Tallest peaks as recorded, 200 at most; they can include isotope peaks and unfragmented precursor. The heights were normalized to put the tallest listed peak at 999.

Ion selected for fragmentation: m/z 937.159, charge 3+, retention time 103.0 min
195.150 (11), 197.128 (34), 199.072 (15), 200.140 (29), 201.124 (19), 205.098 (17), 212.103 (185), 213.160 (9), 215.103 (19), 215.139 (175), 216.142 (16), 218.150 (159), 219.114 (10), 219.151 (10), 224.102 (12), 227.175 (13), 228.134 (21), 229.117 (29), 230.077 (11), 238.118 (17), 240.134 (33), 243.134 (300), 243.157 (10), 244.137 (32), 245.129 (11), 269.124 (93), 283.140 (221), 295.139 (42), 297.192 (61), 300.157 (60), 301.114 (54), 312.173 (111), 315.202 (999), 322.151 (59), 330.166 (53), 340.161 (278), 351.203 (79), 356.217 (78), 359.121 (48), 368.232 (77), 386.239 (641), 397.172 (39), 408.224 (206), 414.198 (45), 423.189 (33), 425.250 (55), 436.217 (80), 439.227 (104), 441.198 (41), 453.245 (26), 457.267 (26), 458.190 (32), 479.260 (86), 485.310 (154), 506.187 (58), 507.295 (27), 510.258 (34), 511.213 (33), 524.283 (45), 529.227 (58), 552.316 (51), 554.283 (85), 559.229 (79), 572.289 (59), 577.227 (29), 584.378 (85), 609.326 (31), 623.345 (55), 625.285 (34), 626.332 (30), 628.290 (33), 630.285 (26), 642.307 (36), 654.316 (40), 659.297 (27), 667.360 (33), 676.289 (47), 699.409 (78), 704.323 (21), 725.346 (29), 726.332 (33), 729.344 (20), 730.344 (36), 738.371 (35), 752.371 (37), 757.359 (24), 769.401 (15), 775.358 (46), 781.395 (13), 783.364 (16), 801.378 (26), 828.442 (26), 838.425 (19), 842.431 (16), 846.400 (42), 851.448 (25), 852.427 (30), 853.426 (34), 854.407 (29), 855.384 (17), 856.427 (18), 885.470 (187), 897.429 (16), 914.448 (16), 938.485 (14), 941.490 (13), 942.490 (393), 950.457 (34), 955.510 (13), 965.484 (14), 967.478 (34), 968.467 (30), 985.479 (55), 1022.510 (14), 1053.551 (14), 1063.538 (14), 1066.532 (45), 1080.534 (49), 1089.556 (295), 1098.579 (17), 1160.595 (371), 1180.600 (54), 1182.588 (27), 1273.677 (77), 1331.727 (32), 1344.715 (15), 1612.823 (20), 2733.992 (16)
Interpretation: LELTDLNDALVGPNAIAFGGEDVVAPAK (confidence 0.99)
Theoretical neutral mass: 2808.4545 Da
Intensity explained: 69%
Backbone bonds with an ion: 21 of 27
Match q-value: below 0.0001
Taxon: Priestia megaterium
Fragment annotation: y2-18 at 200.140, y2-17 at 201.124, internal FG at 205.098, internal PN at 212.103, internal LV at 213.160, internal DV at 215.103, a2 at 215.139, a2 isotope at 216.142, y2 at 218.150, internal AF at 219.114, y2 isotope at 219.151, internal LN at 228.134, internal DL at 229.117, internal ND at 230.077, internal APA at 240.134, b2 at 243.134, y5^2+ at 243.157, b2 isotope at 244.137, internal GPN at 269.124, internal PNA at 283.140, y3-18 at 297.192, internal DAL at 300.157, internal NDA at 301.114, y3 at 315.202, internal LTD at 330.166, internal GPNA at 340.161, b3 at 356.217, internal GGED at 359.121, y4-18 at 368.232, y4 at 386.239, internal LNDA at 414.198, b4 at 457.267, internal DLND at 458.190, y5 at 485.310, b5-18 at 554.283, b5 at 572.289, y6 at 584.378, b6-18 at 667.360, y7 at 699.409, y16-18^2+ at 769.401, b7-18 at 781.395, y8 at 828.442, y9 at 885.470, b8-17 at 897.429, b8 at 914.448, y10 at 942.490, b9-18 at 967.478, b9-17 at 968.467, b9 at 985.479, y11 at 1089.556, b10 at 1098.579, y12 at 1160.595, b11-17 at 1180.600, y13 at 1273.677, y14 at 1344.715, y17 at 1612.823

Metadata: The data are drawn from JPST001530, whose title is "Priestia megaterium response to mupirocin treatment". Sample source (organism): Priestia megaterium NBRC 15308 = ATCC 14581. Sample conditions: strain: NBRC 15308 (ATCC 14581). Proteins were proteolysed with trypsin. The instrument was Q Exactive.